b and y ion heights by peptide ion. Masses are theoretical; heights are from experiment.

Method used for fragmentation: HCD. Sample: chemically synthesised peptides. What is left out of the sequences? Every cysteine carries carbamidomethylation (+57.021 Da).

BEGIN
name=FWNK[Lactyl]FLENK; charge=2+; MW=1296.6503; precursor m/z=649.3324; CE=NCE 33
idx	mz	relative abundance	Ion
1	964.5098	1.00	y7
2	261.1557	0.51	y2
3	334.1550	0.50	b2
4	650.3508	0.48	y5
5	850.4669	0.42	y6
6	503.2824	0.38	y4
7	390.1983	0.30	y3
8	147.1128	0.18	y1
9	1150.5891	0.17	y8
10	648.3140	0.14	b4
11	448.1979	0.10	b3
12	576.2797	0.05	b8 2+
13	795.3824	0.04	b5
14	575.7982	0.03	y8 2+
END

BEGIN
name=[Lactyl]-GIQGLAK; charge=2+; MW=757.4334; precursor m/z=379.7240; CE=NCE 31
idx	mz	relative abundance	Ion
1	516.3140	1.00	y5
2	388.2554	0.98	y4
3	147.1128	0.58	y1
4	218.1499	0.42	y2
5	428.2140	0.33	b4
6	243.1339	0.28	b2
7	130.0499	0.15	b1
8	629.3981	0.13	y6
9	541.2980	0.11	b5
10	331.2340	0.06	y3
11	315.2027	0.06	y6 2+
12	612.3351	0.02	b6
END

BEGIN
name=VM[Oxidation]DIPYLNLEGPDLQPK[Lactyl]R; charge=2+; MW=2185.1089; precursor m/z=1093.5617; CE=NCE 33
idx	mz	relative abundance	Ion
1	1711.9014	1.00	y14
2	362.1380	0.83	b3
3	982.5316	0.52	y8
4	1338.7012	0.37	y11
5	713.4304	0.32	y5
6	247.1111	0.30	b2
7	472.2878	0.29	y3
8	1111.5742	0.24	y9
9	1451.7853	0.18	y12
10	1224.6583	0.17	y10
11	175.1190	0.16	y1
12	925.5101	0.12	y7
13	475.2221	0.11	b4
14	1614.8486	0.08	y13
15	600.3464	0.07	y4
16	735.3382	0.05	b6
17	856.4543	0.05	y14 2+
18	1940.0123	0.03	y16
19	828.4574	0.02	y6
20	572.2748	0.02	b5
21	848.4222	0.02	b7
22	375.2350	0.02	y2
END

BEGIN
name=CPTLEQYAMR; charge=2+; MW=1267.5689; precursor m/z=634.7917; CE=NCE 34
idx	mz	relative abundance	Ion
1	175.1190	1.00	y1
2	797.3610	0.92	y6
3	668.3185	0.50	y5
4	359.1384	0.49	b3
5	1011.4928	0.45	y8
6	910.4451	0.44	y7
7	540.2599	0.22	y4
8	258.0907	0.22	b2
9	377.1966	0.16	y3
10	306.1594	0.14	y2
11	554.7764	0.08	y9 2+
END

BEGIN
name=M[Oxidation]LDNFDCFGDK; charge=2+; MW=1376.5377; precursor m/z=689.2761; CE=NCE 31
idx	mz	relative abundance	Ion
1	319.1612	1.00	y3
2	147.1128	0.84	y1
3	261.1267	0.79	b2
4	466.2296	0.55	y4
5	376.1537	0.36	b3
6	313.6338	0.18	y5 2+
7	615.7584	0.04	y10 2+
END

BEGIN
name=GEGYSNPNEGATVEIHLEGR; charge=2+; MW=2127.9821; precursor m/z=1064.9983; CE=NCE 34
idx	mz	relative abundance	Ion
1	1521.7656	1.00	y14
2	1181.6273	0.67	y11
3	611.3260	0.47	y5
4	724.4100	0.32	y6
5	853.4526	0.32	y7
6	1053.5687	0.31	y9
7	1310.6699	0.26	y12
8	232.1404	0.22	y2
9	175.1190	0.20	y1
10	952.5211	0.18	y8
11	244.0928	0.18	b3
12	187.0713	0.16	b2
13	1424.7129	0.16	y13
14	474.2671	0.16	y4
15	1124.6058	0.15	y10
16	361.1830	0.14	y3
17	761.3864	0.11	y14 2+
18	1722.8406	0.09	y16
19	608.2311	0.07	b6
END

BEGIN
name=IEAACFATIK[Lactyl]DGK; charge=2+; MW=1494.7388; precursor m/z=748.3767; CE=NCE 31
idx	mz	relative abundance	Ion
1	243.1339	1.00	b2
2	314.1711	0.69	b3
3	519.2773	0.61	y4
4	204.1343	0.58	y2
5	804.4462	0.51	y7
6	951.5146	0.37	y8
7	733.4091	0.34	y6
8	319.1612	0.29	y3
9	632.3614	0.21	y5
10	385.2082	0.13	b4
11	147.1128	0.10	y1
12	545.2388	0.03	b5
13	691.8347	0.02	y12 2+
14	1111.5452	0.02	y9
15	1292.6191	0.01	b11
16	476.2609	0.01	y8 2+
17	864.3920	0.01	b8
END

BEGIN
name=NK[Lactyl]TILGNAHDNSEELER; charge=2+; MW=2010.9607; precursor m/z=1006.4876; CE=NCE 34
idx	mz	relative abundance	Ion
1	315.1663	1.00	b2
2	1370.5931	0.88	y12
3	1483.6771	0.63	y13
4	1128.4916	0.43	y9
5	876.4058	0.43	y7
6	416.2140	0.33	b3
7	991.4327	0.30	y8
8	1596.7612	0.23	y14
9	1199.5287	0.23	y10
10	1697.8090	0.22	y15
11	1313.5717	0.20	y11
12	546.2882	0.19	y4
13	175.1190	0.17	y1
14	742.3422	0.17	y13 2+
15	849.4081	0.11	y15 2+
16	762.3629	0.10	y6
17	685.8002	0.10	y12 2+
18	417.2456	0.09	y3
19	529.2980	0.08	b4
20	798.8843	0.06	y14 2+
21	675.3308	0.05	y5
22	304.1616	0.04	y2
23	642.3821	0.04	b5
24	564.7495	0.04	y9 2+
25	600.2680	0.03	y10 2+
26	657.2895	0.03	y11 2+
END

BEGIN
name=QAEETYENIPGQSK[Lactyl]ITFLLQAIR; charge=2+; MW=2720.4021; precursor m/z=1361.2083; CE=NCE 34
idx	mz	relative abundance	Ion
1	1643.9479	1.00	y14
2	175.1190	0.11	y1
3	1361.8151	0.11	y11
4	961.5829	0.10	y8
5	600.3828	0.08	y5
6	359.2401	0.07	y3
7	487.2987	0.06	y4
8	1074.6670	0.05	y9
9	1546.8951	0.05	y13
10	329.1456	0.05	b3
11	1871.0750	0.05	y16
12	860.5353	0.04	y7
13	713.4669	0.04	y6
14	288.2030	0.04	y2
15	559.2358	0.04	b5
16	458.1881	0.03	b4
17	1078.4688	0.03	b9
18	200.1030	0.03	b2
END

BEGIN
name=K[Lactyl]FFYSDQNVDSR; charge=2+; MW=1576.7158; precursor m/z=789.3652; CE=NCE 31
idx	mz	relative abundance	Ion
1	1230.5386	1.00	y10
2	348.1918	0.81	b2
3	920.4068	0.79	y8
4	262.1510	0.78	y2
5	495.2602	0.77	b3
6	1083.4701	0.66	y9
7	718.3478	0.33	y6
8	833.3748	0.24	y7
9	1377.6069	0.20	y11
10	175.1190	0.18	y1
11	377.1779	0.17	y3
12	590.2892	0.15	y5
13	476.2463	0.06	y4
14	658.3235	0.04	b4
15	542.2387	0.02	y9 2+
16	615.7729	0.02	y10 2+
17	1102.4840	0.02	b8
18	689.3071	0.02	y11 2+
19	860.3825	0.01	b6
20	745.3555	0.01	b5
21	988.4411	0.01	b7
22	551.7457	0.01	b8 2+
END

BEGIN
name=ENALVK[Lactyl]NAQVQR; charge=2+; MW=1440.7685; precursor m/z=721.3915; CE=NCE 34
idx	mz	relative abundance	Ion
1	915.5007	1.00	y7
2	175.1190	0.73	y1
3	1014.5691	0.61	y8
4	715.3846	0.47	y6
5	315.1299	0.43	b3
6	601.3416	0.32	y5
7	244.0928	0.24	b2
8	1127.6531	0.21	y9
9	402.2459	0.20	y3
10	303.1775	0.13	y2
11	428.2140	0.10	b4
12	1198.6902	0.08	y10
13	530.3045	0.07	y4
END

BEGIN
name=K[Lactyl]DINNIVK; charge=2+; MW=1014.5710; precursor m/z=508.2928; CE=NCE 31
idx	mz	relative abundance	Ion
1	147.1128	1.00	y1
2	815.4622	0.46	y7
3	316.1503	0.42	b2
4	246.1812	0.25	y2
5	587.3511	0.22	y5
6	435.2400	0.21	b7 2+
7	429.2344	0.19	b3
8	700.4352	0.18	y6
9	770.4043	0.18	b6
10	657.3203	0.17	b5
11	473.3082	0.13	y4
12	294.1792	0.11	y5 2+
13	543.2773	0.04	b4
14	359.2653	0.04	y3
15	408.2347	0.01	y7 2+
16	869.4727	0.01	b7
END

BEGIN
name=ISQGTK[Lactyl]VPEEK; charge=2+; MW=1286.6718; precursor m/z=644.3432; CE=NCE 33
idx	mz	relative abundance	Ion
1	502.2508	1.00	y4
2	959.5044	0.40	y8
3	276.1554	0.13	y2
4	601.3192	0.12	y5
5	1174.5950	0.11	y10
6	801.4352	0.09	y6
7	902.4829	0.07	y7
8	201.1234	0.06	b2
9	147.1128	0.06	y1
10	1087.5630	0.04	y9
11	405.1980	0.03	y3
12	487.2511	0.03	b5
13	544.2852	0.02	y9 2+
14	329.1819	0.01	b3
15	786.4356	0.01	b7
16	451.7451	0.01	y7 2+
17	386.2034	0.01	b4
18	587.8011	0.01	y10 2+
19	480.2558	0.01	y8 2+
20	1141.5735	0.01	b10
END